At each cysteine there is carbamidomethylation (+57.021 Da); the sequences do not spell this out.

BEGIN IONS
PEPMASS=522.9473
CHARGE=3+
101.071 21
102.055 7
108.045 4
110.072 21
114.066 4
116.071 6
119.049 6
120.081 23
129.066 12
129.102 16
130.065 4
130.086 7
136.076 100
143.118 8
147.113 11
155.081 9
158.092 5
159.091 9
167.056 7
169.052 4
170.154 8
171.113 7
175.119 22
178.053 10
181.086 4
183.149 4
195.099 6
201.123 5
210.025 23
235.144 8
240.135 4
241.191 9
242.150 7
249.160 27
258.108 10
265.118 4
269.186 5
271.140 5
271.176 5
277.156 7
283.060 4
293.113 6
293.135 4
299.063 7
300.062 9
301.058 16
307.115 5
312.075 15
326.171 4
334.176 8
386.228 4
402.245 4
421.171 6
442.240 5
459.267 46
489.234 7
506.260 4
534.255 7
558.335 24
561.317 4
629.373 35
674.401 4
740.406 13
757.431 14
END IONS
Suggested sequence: YLGAEYLQAVGNIR, probability 99%
Modifications: none | Calculated mass: 1565.8202 Da | Precursor mass error: -0.1 ppm | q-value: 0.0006 | Specificity: one end was not made by the enzyme | Residues the ladder does not order: Y1-L2, A4-E5, Y6-L7, N12-I13
Annotation:
| m/z | ion |
|---|---|
| 175.119 | y1 |
| 402.245 | y3 |
| 459.267 | y4 |
| 558.335 | y5 |
| 629.373 | y6 |
| 757.431 | y7 |
| 277.156 | b2 |
| 334.176 | b3 |
| 534.255 | b5 |
| 158.092 | y1-NH3 |
| 271.176 | y2-NH3 |
| 442.240 | y4-NH3 |
| 740.406 | y7-NH3 |
| 249.160 | a2 |
| 506.260 | a5 |
| 129.066 | int. GA |
| 143.118 | int. LG-CO |
| 171.113 | int. LG |
| 242.150 | int. LQ |
| 258.108 | int. GAE |
| 265.118 | int. EY-CO |
| 271.140 | int. VGN |
| 293.113 | int. EY |
| 421.171 | int. GAEY |
| 101.071 | immonium Q |
| 102.055 | immonium E |
| 136.076 | immonium Y |

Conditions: Derived from Rattus norvegicus. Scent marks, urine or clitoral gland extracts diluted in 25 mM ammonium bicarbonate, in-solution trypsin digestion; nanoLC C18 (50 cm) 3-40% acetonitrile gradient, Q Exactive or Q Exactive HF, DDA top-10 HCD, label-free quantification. Experimental condition: method: nanoLC-MS/MS, data-dependent acquisition, label-free. Peptides were produced with trypsin as the protease.